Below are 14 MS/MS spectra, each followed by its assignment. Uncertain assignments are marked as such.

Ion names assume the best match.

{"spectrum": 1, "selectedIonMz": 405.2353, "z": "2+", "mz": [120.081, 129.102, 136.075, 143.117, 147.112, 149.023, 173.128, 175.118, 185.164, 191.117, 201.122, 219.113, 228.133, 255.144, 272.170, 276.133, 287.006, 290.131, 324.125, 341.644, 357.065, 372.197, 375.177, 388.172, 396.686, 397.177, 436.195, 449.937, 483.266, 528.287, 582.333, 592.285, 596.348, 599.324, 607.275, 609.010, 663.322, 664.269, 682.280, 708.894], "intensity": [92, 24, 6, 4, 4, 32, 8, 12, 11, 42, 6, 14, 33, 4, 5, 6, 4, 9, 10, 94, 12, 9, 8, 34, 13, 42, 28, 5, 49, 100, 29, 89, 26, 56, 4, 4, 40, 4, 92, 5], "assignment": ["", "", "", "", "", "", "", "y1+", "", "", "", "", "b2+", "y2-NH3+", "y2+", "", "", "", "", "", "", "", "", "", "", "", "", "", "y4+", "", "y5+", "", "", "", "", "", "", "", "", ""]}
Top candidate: VQVPNPR, about even, 55%

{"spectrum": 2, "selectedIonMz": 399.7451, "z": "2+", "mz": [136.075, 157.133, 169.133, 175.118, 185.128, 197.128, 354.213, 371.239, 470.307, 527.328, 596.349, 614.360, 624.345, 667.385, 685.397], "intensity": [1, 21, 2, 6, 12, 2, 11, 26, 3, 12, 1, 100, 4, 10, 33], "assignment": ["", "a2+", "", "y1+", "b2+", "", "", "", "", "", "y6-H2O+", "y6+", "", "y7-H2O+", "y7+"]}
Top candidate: LATGAPLR, about even, 55% or LALPTQR, less likely, 15%

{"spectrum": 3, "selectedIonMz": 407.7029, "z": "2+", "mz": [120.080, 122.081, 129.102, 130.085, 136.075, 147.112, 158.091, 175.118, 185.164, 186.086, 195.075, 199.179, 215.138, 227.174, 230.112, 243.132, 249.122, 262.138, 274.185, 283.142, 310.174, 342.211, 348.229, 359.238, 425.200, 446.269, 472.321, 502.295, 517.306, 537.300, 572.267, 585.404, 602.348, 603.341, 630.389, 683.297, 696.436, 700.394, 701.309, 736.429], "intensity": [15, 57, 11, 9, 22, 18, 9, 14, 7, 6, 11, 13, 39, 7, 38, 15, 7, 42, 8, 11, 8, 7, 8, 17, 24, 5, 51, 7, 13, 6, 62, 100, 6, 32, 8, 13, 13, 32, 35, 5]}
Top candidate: unassigned

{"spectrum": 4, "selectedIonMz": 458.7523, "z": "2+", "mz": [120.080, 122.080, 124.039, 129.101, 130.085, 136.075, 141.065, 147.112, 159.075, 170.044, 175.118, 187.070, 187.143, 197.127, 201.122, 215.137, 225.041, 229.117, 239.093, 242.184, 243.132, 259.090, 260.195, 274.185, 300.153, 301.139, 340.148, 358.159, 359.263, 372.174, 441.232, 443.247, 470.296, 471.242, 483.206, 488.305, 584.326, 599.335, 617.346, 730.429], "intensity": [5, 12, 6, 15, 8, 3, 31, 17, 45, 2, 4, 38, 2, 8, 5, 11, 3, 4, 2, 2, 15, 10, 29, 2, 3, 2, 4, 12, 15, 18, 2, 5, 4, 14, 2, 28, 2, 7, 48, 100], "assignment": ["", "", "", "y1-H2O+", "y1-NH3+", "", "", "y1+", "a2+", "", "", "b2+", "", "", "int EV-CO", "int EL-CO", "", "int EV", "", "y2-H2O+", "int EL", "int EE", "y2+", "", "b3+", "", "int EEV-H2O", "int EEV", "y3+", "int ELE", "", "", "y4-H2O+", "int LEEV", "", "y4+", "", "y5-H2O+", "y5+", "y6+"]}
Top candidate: GELEEVLK, highly likely, 95%
Share of listed intensity explained: 83%
Bonds covered: 6 of 7

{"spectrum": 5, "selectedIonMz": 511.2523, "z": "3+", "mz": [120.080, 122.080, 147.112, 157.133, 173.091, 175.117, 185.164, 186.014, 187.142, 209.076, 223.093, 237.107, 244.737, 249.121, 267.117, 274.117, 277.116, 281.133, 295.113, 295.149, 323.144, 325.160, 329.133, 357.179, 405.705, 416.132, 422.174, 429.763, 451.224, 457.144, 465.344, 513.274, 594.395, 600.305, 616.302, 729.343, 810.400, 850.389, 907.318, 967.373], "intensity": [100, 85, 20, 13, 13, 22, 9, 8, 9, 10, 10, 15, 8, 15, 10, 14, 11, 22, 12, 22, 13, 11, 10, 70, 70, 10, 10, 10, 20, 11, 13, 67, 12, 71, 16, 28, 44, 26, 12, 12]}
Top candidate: not identified

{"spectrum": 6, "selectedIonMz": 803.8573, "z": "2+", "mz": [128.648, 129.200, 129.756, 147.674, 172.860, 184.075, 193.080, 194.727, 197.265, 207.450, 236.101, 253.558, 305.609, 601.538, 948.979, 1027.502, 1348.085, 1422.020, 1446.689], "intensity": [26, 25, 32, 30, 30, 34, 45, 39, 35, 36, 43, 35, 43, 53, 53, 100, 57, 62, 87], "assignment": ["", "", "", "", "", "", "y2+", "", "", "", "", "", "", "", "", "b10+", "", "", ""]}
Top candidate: LGSKPEENATEEESS, about even, 60%

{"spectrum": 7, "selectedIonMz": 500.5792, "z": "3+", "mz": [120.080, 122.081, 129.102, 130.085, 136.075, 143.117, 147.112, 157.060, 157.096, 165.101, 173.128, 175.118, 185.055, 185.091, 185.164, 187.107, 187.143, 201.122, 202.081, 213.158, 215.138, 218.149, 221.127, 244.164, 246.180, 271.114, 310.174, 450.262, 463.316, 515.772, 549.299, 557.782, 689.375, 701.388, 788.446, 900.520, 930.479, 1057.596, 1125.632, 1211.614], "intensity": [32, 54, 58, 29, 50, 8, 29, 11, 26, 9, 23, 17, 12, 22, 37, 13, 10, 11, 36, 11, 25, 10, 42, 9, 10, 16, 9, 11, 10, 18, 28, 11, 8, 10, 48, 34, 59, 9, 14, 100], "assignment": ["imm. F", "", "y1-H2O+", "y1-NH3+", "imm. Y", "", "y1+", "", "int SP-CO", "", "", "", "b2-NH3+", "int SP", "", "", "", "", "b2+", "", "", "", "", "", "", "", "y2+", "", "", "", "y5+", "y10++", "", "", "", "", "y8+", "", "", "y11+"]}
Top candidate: NSSPPSPFHPAAYK, highly likely, 95%
Share of listed intensity explained: 51%
Bonds covered: 7 of 13

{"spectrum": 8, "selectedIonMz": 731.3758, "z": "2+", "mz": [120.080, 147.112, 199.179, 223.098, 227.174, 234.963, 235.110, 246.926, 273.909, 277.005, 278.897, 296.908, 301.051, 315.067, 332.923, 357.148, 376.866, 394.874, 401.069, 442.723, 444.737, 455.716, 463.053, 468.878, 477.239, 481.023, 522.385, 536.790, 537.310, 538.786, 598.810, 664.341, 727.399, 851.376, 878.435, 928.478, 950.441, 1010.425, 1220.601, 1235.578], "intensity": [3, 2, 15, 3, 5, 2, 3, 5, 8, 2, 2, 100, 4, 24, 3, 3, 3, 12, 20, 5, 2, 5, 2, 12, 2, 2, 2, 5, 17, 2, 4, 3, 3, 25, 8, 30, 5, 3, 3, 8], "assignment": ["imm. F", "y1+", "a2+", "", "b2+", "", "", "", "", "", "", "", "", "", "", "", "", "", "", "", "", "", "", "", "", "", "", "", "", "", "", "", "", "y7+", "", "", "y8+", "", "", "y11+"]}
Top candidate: IIADVVPSEEFDK, about even, 60%

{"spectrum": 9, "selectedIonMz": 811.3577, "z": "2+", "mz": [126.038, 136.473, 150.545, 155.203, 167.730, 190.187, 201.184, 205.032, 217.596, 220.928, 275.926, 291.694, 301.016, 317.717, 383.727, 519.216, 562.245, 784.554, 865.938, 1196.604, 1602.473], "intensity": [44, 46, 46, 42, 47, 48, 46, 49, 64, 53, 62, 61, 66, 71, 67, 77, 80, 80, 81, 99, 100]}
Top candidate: unidentified

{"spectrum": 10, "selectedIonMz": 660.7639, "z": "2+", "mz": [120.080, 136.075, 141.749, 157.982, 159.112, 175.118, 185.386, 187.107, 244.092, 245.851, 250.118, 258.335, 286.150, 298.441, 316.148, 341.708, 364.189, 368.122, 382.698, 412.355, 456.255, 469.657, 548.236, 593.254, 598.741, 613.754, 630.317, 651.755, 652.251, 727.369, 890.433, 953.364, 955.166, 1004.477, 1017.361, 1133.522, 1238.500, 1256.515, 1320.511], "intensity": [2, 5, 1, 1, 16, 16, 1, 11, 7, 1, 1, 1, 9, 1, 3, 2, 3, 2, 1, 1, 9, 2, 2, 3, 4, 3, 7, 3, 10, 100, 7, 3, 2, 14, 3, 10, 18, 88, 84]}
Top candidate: unassigned

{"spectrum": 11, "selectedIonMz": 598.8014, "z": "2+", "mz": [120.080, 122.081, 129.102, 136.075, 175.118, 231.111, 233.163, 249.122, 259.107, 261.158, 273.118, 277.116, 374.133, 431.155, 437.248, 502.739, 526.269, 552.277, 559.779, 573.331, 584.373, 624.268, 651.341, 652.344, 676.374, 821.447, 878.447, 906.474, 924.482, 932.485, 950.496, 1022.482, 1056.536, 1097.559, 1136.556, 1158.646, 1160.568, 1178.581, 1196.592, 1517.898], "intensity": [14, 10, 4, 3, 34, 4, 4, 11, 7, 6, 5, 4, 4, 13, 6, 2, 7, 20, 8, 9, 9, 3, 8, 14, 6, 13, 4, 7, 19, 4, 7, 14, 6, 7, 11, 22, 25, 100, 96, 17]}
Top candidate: no confident match

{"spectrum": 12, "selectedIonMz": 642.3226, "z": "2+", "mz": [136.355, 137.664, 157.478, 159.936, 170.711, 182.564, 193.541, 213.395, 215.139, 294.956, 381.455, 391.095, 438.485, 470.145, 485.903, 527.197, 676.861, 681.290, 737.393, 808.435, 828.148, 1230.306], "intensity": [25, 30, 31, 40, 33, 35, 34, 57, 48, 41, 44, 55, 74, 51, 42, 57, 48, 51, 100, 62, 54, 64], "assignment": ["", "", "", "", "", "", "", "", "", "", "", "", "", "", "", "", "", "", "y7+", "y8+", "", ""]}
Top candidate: YSGPAATAVFSGR, about even, 60%

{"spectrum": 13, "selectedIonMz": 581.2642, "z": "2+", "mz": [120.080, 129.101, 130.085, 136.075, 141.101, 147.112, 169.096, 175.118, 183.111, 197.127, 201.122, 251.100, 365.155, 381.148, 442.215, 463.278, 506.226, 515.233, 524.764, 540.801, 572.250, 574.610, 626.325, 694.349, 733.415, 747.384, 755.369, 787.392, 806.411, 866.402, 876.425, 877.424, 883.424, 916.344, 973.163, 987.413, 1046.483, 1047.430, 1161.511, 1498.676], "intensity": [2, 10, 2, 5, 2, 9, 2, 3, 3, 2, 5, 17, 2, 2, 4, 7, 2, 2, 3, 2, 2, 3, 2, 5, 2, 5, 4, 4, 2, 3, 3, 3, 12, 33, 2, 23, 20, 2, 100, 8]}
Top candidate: unidentified

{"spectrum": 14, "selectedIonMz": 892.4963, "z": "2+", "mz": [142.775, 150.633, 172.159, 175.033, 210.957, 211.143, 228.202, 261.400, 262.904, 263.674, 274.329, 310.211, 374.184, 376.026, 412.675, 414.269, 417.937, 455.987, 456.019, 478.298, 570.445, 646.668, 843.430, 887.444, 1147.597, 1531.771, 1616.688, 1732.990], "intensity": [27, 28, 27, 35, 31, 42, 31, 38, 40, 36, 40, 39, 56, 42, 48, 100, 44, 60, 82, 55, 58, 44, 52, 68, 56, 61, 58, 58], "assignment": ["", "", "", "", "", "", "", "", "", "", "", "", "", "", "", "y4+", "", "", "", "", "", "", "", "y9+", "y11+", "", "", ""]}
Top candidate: VDIPLVFIGDDVSPGLK, about even, 60%

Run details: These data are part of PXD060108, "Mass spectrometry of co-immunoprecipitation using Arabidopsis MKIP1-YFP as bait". Taxonomy: Arabidopsis thaliana. The proteins were cleaved with trypsin. Measured on Q Exactive. Charge deconvolution was applied to those fragments whose charge was readable.